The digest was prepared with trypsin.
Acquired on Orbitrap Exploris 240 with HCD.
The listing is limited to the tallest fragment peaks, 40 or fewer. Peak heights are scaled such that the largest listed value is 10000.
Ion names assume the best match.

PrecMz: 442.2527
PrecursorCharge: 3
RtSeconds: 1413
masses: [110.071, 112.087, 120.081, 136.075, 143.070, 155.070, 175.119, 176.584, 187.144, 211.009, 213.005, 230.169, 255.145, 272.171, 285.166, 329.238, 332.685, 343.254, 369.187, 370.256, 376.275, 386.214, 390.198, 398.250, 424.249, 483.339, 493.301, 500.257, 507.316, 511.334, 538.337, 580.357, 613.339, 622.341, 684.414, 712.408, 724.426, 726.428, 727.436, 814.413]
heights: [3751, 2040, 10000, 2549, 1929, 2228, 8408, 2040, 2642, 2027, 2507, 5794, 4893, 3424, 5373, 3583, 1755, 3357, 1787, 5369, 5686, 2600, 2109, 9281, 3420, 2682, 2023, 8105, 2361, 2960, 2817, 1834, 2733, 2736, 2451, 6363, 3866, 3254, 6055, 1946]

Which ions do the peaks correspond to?
175.119,y1 +R
272.171,y2 +P
386.214,y3 +N
500.257,y4 +N
613.339,y5 +L
814.413,y7 +SN
285.166,b2 +RQ
398.250,b3 +I
511.334,b4 +I
712.408,b6 +SN
255.145,y2-NH3
369.187,y3-NH3
580.357,b5-H2O
370.256,a3
483.339,a4
684.414,a6
112.087,immonium R-NH3

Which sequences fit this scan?
RQIISNLNNPR
ID confidence: very strong, 99%
Not ruled out: n/a

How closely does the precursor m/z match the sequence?
Calculated m/z: 442.2530; error: -0.6 ppm.

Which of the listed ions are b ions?
b2, b3, b4 and b6.

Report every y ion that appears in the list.
y1, y2, y3, y4, y5 and y7.

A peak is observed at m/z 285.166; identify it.
Peak m/z 285.166 -> b2: the first 2 residues (RQ), charge 1+.